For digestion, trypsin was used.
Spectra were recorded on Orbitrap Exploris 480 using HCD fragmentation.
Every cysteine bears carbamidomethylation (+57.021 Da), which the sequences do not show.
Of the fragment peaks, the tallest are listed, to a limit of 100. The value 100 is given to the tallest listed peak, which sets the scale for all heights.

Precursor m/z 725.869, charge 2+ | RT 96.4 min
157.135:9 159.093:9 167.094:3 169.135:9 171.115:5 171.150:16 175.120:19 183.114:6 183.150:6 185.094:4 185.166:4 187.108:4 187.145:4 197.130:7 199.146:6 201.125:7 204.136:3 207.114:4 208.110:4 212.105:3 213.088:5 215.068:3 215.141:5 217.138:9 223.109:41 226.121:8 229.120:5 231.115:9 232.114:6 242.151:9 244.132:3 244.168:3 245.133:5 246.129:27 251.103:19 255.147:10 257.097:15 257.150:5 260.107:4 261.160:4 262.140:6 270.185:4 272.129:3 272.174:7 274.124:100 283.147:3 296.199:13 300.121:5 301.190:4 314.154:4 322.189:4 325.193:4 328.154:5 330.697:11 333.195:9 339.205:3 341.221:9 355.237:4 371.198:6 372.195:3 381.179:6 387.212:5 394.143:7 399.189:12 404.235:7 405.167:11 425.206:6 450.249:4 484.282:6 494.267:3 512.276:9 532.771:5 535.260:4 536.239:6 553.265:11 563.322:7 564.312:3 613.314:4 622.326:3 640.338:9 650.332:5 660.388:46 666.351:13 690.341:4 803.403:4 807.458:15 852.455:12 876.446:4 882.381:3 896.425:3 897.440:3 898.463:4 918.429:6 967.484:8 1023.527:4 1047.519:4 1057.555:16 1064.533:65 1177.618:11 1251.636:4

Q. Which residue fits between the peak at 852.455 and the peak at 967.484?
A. That is a gap of 115.029, so it matches aspartate (D) (residue mass 115.027).

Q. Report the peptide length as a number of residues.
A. The peptide has 12 residues.

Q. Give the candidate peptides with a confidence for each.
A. LCIPDSVLQYDK
Est. probability: 99%

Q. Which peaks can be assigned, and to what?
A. 244.132 is y2-18 | 246.129 is a2 | 262.140 is y2 | 274.124 is b2 | 300.121 is internal-PDS | 341.221 is internal-VLQ | 387.212 is b3 | 399.189 is internal-PDSV | 425.206 is y3 | 512.276 is internal-PDSVL | 532.771 is y9^2 | 535.260 is y4-18 | 536.239 is y4-17 | 553.265 is y4 | 640.338 is internal-PDSVLQ | 666.351 is y5 | 852.455 is y7 | 967.484 is y8 | 1064.533 is y9 | 1177.618 is y10

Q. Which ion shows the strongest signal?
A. At m/z 274.124 the ion is b2, which denotes the first 2 residues (LC), charge 1+.

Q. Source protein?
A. Rho GTPase-activating protein 1 (A0A8R2LUN2), residues 247 to 258.

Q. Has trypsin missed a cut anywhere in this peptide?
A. None were missed.

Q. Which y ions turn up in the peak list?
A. y2, y3, y4, y5, y7, y8, y9 and y10.